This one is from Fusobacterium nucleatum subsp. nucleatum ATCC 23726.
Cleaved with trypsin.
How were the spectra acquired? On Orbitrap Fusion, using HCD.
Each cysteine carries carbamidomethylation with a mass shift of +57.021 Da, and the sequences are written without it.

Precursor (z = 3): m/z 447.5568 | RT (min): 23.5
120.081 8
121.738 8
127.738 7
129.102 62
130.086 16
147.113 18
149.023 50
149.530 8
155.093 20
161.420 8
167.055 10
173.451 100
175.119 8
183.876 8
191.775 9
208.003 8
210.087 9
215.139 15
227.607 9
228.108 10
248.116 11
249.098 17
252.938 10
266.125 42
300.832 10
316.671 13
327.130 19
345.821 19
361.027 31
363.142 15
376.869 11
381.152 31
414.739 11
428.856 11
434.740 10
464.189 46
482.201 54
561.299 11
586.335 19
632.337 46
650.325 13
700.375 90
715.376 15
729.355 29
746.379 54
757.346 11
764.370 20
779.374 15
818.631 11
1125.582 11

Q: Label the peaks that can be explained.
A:
ion	m/z
y1	147.113
y4	561.299
y5	632.337
y5 2+	316.671
y6	746.379
b2	266.125
b3	381.152
b4	482.201
y1-H2O	129.102
y1-NH3	130.086
y6-NH3	729.355
b2-H2O	248.116
b2-NH3	249.098
b3-H2O	363.142
b4-H2O	464.189

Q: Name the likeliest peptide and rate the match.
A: HQDTINAEREK (confidence 0.99)